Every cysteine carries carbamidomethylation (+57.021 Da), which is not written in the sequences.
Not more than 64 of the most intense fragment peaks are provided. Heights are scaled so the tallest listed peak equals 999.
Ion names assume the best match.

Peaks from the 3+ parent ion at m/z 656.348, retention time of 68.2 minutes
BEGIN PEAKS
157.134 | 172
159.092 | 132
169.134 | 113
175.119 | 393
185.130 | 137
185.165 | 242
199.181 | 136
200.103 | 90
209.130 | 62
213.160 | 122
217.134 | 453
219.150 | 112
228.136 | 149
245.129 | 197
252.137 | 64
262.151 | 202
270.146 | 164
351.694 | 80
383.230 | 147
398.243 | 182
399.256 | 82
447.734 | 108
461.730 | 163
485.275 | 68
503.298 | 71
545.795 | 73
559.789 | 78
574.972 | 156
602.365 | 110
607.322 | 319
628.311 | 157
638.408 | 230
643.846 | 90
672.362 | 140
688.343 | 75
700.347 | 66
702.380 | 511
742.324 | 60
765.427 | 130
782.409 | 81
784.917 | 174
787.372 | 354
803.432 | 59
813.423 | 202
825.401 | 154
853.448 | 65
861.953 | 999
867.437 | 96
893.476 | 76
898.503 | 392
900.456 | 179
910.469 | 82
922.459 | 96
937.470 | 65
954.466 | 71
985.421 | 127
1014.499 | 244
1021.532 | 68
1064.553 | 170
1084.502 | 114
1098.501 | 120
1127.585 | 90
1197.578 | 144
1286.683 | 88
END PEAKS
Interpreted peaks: 175.119 y_1, 262.151 y_2, 702.380 y_6, 351.694 y_6(2+), 898.503 y_8, 1286.683 y_12, 643.846 y_12(2+), 672.362 y_13(2+), 784.917 y_15(2+), 813.423 y_16(2+), 861.953 y_17(2+), 574.972 y_17(3+), 910.469 y_18(2+), 607.322 y_18(3+), 245.129 b_2, 853.448 b_17(2+), 217.134 a_2, 252.137 int. PPG
Interpretation: FPPGPQGPGPHPVPTIESR [0.90]
Molecular formula: C90H135N25O25
Share of listed intensity explained: 45%
Stretches of unproven order: P5-Q6, P8-H11, P12-V13, P14-E17

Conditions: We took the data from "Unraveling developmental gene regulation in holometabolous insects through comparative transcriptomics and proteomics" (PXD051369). The sample was taken from Bombyx mori. Conditions of this sample: material: whole animal; time: pupa, day 3 post-pupation; stage: pupa. Digestion enzyme: trypsin. Fragmentation by HCD; spectra measured on Orbitrap Exploris 480.